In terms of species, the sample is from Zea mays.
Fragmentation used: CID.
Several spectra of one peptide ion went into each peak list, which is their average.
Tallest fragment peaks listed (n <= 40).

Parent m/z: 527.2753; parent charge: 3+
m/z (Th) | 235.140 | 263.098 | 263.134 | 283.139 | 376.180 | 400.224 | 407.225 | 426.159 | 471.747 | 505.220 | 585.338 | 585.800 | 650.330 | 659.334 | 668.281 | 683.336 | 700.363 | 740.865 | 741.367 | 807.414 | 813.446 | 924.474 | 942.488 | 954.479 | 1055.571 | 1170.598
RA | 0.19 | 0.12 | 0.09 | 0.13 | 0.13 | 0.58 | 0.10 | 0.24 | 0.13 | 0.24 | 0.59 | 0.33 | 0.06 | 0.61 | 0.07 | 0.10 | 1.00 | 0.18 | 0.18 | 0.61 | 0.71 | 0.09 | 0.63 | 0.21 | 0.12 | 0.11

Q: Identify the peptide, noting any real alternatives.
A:
1) VYFDIEIDGKPAGR - 0.99

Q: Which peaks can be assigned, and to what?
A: 235.140 (a2+), 263.098 (int. FD), 263.134 (b2+), 376.180 (int. FDI), 400.224 (y4+), 407.225 (y8++), 426.159 (int. YFD), 471.747 (y9++), 505.220 (int. FDIE), 585.338 (y6+), 585.800 (y11++), 650.330 (y12-H2O++), 659.334 (y12++), 683.336 (y7-NH3+), 700.363 (y7+), 740.865 (y13++), 741.367 (y13++ iso1), 813.446 (y8+), 924.474 (y9-H2O+), 942.488 (y9+), 1055.571 (y10+), 1170.598 (y11+)

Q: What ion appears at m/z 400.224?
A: The m/z 400.224 peak is y4+, meaning the last 4 residues (PAGR), charge 1+.

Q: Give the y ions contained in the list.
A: y4, y6, y7, y8, y9, y10, y11, y12 and y13.